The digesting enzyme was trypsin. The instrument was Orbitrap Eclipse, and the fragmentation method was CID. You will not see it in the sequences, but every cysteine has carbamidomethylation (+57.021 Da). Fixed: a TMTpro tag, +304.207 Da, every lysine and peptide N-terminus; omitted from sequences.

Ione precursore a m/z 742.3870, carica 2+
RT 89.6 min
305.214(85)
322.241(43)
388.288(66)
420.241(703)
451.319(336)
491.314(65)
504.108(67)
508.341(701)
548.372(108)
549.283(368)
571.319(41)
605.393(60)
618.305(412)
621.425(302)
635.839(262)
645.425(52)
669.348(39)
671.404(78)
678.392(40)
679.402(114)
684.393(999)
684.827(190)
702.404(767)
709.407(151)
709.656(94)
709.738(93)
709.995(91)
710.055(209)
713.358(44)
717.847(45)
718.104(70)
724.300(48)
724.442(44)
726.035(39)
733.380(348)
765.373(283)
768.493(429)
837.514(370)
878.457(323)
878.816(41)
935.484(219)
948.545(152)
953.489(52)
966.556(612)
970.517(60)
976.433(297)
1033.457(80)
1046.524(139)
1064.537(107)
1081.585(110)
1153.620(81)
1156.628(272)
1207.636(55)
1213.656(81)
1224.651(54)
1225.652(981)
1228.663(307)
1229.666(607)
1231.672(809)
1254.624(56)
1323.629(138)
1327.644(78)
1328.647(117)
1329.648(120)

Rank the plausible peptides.
DES(ph)FLGK
Estimated confidence: almost certain, 99%
Other candidates: n/a

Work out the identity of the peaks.
y(1) (451.319), y(2) (508.341), y(3) (621.425), y(4) (768.493), y(5) (935.484), y(6) (1064.537), b(1) (420.241), b(2) (549.283), b(5) (976.433), b(6) (1033.457), y(2)-NH3 (491.314), y(5)-H3PO4 (837.514), y(6)-H3PO4 (966.556), y(6)-H2O (1046.524), b(3)-H3PO4 (618.305), b(4)-H3PO4 (765.373), b(5)-H3PO4 (878.457), precursor-H2O++ (733.380), whole tag (305.214)

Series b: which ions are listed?
b1, b2, b5 and b6.